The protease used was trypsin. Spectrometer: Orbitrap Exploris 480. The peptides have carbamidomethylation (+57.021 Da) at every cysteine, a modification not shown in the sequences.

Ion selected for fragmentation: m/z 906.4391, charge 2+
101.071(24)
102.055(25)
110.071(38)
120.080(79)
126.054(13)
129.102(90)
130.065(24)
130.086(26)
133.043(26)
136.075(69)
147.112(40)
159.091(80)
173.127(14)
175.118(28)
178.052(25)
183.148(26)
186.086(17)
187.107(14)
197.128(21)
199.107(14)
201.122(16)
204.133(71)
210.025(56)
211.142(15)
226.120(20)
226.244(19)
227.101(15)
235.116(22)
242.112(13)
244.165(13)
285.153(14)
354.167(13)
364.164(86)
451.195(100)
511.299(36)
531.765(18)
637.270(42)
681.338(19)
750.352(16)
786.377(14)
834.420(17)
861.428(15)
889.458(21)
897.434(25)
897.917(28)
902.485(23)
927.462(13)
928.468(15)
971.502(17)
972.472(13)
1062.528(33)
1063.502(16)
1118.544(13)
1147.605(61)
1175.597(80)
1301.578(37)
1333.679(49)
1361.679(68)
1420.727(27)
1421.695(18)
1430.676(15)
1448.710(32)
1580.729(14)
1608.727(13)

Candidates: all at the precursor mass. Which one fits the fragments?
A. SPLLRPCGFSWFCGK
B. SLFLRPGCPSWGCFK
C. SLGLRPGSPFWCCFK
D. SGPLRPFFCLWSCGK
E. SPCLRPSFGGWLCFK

(D)

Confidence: confident, 99%
Matched peaks:
y1: 147.112
y2: 204.133
y3: 364.164
y4: 451.195
y5: 637.270
y6: 750.352
y10: 1301.578
y13++: 834.420
b3: 242.112
b5: 511.299
b8: 902.485
b9: 1062.528
b9++: 531.765
b10: 1175.597
b11: 1361.679
b11++: 681.338
b12: 1448.710
b13: 1608.727
y1-H2O: 129.102
y1-NH3: 130.086
y2-NH3: 187.107
b12-H2O: 1430.676
a10: 1147.605
a11: 1333.679
precursor-H2O++: 897.434
precursor-NH3++: 897.917
int PL-CO: 183.148
int PL: 211.142
Imm-F: 120.080
Imm-C(cam): 133.043
Imm-W: 159.091